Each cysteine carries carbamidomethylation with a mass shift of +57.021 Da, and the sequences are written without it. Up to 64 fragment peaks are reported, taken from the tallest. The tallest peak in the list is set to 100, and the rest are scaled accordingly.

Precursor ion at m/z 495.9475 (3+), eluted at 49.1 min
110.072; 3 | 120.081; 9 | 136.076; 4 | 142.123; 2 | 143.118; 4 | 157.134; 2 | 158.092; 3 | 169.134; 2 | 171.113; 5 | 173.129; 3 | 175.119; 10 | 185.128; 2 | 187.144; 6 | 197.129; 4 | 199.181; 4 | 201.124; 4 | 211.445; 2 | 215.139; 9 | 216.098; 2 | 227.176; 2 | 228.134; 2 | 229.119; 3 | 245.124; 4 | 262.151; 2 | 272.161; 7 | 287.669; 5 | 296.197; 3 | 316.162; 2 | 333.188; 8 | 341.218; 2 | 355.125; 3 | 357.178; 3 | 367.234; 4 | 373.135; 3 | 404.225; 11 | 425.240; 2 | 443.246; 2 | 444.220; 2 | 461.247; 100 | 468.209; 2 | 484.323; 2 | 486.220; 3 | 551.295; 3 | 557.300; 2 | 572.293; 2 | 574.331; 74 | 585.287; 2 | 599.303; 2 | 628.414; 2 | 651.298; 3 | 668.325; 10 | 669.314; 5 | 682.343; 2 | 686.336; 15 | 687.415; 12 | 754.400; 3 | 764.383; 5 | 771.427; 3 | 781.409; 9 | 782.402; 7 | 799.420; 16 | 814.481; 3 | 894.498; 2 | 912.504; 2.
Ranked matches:
- LTVEENLLIGAASR (99%)
Modified residues: none
Elemental formula: C64H112N18O22
Monoisotopic mass: 1484.8199 Da
Matched intensity: 83%
Cleavages seen: 11 of 13
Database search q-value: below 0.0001
From protein: ABC-type transporter, ATPase component: HAAT family (urtE, Q0KCQ1)
Residues: 91-104
Species: Cupriavidus necator
Order not fixed by the main ion series: L1-T2, V3-E4
Annotation: 143.12 -> int(IG-CO); 158.09 -> y1-NH3; 171.11 -> int(IG); 173.13 -> int(TV-CO); 175.12 -> y1; 187.14 -> a2; 197.13 -> b2-H2O; 199.18 -> int(LL-CO); 201.12 -> int(TV); 215.14 -> b2; 227.18 -> int(LL); 228.13 -> int(NL); 229.12 -> int(VE); 245.12 -> y2-NH3; 262.15 -> y2; 287.67 -> y6 2+; 296.20 -> b3-H2O; 316.16 -> y3-NH3; 333.19 -> y3; 341.22 -> int(NLL); 355.13 -> int(EEN-H2O); 357.18 -> int(ENL); 373.14 -> int(EEN); 404.23 -> y4; 425.24 -> b4-H2O; 443.25 -> b4; 444.22 -> y5-NH3; 461.25 -> y5; 486.22 -> int(EENL); 557.30 -> y6-NH3; 572.29 -> b5; 574.33 -> y6; 668.33 -> b6-H2O; 669.31 -> b6-NH3; 686.34 -> b6; 687.42 -> y7; 771.43 -> a7; 781.41 -> b7-H2O; 799.42 -> b7; 894.50 -> b8-H2O; 912.50 -> b8

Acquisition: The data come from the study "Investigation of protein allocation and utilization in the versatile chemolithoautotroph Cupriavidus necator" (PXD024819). The sample was sourced from Cupriavidus necator H16. Experimental condition: strain: H16 (DSM 428); genome: GCA_000009285.2; material: whole cells; setting: chemostat steady state; medium: minimal medium, ammonium limitation (fructose carbon source); dilution rate: 0.25 per hour. The enzyme used for digestion was trypsin. The fragmentation method was HCD, and the measurements were made on Q Exactive HF.